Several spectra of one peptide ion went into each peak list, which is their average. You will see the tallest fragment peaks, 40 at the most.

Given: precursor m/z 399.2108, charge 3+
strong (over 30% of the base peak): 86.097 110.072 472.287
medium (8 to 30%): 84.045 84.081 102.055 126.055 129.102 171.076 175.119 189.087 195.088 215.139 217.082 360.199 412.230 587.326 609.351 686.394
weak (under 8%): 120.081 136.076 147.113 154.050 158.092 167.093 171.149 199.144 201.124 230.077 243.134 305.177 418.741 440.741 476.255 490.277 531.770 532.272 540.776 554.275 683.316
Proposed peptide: SEVGHVNLGAGR, 99%
Molecular formula: C49H82N18O17
Monoisotopic mass: 1194.6105 Da
Residues the ladder does not order: S1-E2, N7-L8, G9-G11
Fragment assignments:
ion	m/z
imm. E-H2O	84.05
imm. L/I	86.10
imm. E	102.06
imm. H	110.07
y1-NH3	158.09
int(GH-CO)	167.09
y1	175.12
a2	189.09
int(GH)	195.09
b2	217.08
y4	360.20
y8^2+	412.23
y9^2+	440.74
y10^2+	490.28
y6	587.33
y7	686.39

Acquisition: organism=Escherichia coli. How were the ions fragmented? By HCD.